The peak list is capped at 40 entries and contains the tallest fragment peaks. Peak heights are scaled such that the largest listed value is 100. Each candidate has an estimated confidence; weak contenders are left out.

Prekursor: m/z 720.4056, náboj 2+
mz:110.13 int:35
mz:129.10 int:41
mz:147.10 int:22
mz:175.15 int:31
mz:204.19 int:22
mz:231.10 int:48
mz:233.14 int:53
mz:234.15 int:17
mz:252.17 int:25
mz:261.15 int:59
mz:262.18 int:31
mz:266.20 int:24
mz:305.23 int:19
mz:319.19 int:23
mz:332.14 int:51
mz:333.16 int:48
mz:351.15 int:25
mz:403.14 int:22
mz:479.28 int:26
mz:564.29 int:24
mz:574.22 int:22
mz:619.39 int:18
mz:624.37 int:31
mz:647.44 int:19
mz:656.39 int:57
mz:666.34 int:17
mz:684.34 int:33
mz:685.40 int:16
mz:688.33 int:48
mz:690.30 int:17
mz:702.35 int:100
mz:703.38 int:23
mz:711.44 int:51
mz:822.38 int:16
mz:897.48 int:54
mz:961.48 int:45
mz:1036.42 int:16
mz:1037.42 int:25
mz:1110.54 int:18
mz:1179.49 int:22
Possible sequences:
1. KHNVPVVM(+15.99)TLGTK (prob. 99%)
Modifications: oxidation on M8
Mass error: +0.0 ppm
Share of listed intensity explained: 26%
Bonds covered: 6 of 12
Neutral mass: 1438.797 Da
Residues whose order the peaks leave open: N3-V4, P5-V7, M8-L10, G11-T12
Peak labels: [(147.10, "y1"), (305.23, "y3"), (666.34, "y6"), (961.48, "y9"), (656.39, "y12++"), (266.20, "b2"), (479.28, "b4"), (129.10, "y1-H2O"), (711.44, "prec-H2O++"), (110.13, "imm(H)")]

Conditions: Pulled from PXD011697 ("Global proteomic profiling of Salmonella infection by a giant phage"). The sample was sourced from Salmonella phage SPN3US. The sample: material: cells; medium: M9CA medium with glucose. The enzyme used for digestion was trypsin. Tandem mass spectra were obtained on Orbitrap Fusion Lumos. Fragment tolerance: 0.5 m/z.